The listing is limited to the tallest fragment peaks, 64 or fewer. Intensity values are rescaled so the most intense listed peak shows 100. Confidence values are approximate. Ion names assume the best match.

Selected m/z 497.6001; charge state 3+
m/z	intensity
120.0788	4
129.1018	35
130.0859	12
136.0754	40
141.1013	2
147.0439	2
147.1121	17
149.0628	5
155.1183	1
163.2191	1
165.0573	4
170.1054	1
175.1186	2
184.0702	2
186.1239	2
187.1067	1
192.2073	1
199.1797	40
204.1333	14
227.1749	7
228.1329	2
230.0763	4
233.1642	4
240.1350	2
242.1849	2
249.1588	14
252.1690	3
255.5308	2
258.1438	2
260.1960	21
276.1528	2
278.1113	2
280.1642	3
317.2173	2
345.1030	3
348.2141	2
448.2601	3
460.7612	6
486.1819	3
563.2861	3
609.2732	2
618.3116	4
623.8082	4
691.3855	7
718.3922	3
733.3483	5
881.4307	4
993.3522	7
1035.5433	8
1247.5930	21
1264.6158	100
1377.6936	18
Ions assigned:
- 147.11: y1
- 204.13: y2
- 317.22: y3
- 448.26: y4
- 563.29: y5
- 691.39: y6
- 460.76: y8^2
- 1035.54: y9
- 1264.62: y11
- 1377.69: y12
- 227.17: b2
- 129.10: y1-H2O
- 130.09: y1-NH3
- 186.12: y2-H2O
- 187.11: y2-NH3
- 1247.59: y11-NH3
- 623.81: y11-H2O^2
- 199.18: a2
- 228.13: internal-IN
- 230.08: internal-ND
- 345.10: internal-NDD
Peptide candidates:
#1 LINDDTKKDMLGK 0.99
Chemical formula: C63H111N17O22S | Precursor mass error: -1.7 ppm | Share of listed intensity explained: 67% | Backbone bonds with an ion: 10 of 12 | Source protein: Merozoite surface protein 1 (MSP1, Q8I0U8) | Protein positions: 1567-1579 | Species: Plasmodium falciparum | Precursor neutral mass: 1489.778 Da | Residues the ladder does not order: N3-D4, T6-K7

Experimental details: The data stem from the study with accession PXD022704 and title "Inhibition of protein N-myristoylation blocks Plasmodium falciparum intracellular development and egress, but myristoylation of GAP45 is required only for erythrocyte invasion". The sample is from Plasmodium falciparum 3D7. Recorded for this sample: strain: 3D7; material: schizont-stage parasites (saponin-lysed infected erythrocytes); treatment: vehicle (DMSO); time: 11 hours labelling, 34 to 45 hours post-invasion; medium: RPMI 1640 with Albumax II; extract: YnMyr-labelled proteins, neutravidin enriched. Enzymatic digestion was performed using trypsin. Run on Q Exactive.